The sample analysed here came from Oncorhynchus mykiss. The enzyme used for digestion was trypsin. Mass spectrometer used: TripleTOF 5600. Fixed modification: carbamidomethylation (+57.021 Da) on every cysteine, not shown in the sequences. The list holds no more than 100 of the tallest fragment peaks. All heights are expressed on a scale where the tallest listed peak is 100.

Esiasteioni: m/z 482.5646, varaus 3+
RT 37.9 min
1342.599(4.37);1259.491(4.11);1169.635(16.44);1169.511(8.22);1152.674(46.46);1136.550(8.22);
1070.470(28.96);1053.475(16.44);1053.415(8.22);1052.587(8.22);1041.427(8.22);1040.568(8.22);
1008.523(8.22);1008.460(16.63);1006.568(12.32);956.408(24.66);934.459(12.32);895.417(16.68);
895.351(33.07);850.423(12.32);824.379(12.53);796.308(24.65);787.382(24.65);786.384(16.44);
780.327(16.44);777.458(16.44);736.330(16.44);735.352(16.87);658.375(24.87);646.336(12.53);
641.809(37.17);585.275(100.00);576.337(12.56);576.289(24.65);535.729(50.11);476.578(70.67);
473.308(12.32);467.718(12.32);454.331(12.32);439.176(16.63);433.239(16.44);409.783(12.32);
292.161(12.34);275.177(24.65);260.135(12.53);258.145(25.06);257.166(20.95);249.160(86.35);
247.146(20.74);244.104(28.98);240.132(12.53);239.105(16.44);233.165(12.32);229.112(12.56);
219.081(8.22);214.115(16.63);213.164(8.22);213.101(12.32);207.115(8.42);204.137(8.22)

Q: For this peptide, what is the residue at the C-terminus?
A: Residue: lysine (K).

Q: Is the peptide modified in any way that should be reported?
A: No modification to report.

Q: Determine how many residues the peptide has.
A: 11 residues in total.

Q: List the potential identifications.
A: YLVNNEHWDQK
Chance of being right: 98%

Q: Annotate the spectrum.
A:
249.160: a2+
258.145: y2-NH3+
535.729: y8++
576.289: y4+
585.275: y9++
641.809: y10++
824.379: y6-H2O+
956.408: y7+
1053.415: y8-NH3+
1070.470: y8+
1169.511: y9+

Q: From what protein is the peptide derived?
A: Lysosomal Pro-X carboxypeptidase (prcp, A0A8K9XBW1), residues 78 to 88.

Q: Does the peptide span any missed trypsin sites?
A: No site was missed.

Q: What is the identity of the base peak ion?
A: m/z 585.275 = y9++; the last 9 residues (VNNEHWDQK), charge 2+.